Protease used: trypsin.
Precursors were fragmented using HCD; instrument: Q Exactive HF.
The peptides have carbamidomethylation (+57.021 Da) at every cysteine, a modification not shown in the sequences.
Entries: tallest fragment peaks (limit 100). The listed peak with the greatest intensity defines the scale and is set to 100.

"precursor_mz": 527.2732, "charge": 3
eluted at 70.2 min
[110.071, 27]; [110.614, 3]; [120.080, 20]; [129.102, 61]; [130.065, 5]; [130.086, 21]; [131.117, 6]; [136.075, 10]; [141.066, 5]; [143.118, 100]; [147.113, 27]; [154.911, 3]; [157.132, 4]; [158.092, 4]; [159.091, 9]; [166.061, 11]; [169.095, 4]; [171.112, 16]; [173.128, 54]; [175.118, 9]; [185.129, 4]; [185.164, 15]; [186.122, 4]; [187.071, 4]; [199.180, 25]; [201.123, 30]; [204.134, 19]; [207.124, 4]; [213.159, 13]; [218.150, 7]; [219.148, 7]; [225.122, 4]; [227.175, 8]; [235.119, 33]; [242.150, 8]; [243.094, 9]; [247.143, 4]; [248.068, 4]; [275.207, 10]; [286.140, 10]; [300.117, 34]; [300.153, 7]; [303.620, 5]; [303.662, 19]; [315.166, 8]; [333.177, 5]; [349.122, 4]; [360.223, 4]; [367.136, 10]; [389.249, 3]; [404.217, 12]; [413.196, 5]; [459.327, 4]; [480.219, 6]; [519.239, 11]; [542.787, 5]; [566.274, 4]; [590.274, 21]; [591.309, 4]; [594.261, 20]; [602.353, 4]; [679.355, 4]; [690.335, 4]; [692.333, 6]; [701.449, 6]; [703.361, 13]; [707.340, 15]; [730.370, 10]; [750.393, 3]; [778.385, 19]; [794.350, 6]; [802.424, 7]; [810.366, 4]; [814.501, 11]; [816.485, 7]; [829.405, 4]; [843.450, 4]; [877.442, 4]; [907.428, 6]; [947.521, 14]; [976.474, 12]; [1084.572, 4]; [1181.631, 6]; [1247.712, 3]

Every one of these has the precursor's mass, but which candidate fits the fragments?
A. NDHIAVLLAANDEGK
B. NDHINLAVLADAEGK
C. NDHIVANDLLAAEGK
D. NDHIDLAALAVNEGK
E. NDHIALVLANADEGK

The answer is B. The matched b and y ions number 6 for A, 14 for B, 6 for C, 5 for D and 7 for E.

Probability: 99%
Fragment assignments: 110.07 H immonium, 129.10 y1-H2O, 130.09 y1-NH3, 147.11 y1, 186.12 y2-H2O, 204.13 y2, 300.15 int LAD, 315.17 y3-H2O, 333.18 y3, 349.12 b3-H2O, 367.14 b3, 404.22 y4, 480.22 b4, 519.24 y5, 590.27 y6, 594.26 b5, 679.36 a6, 703.36 y7, 707.34 b6, 750.39 a7, 778.39 b7, 802.42 y8, 877.44 b8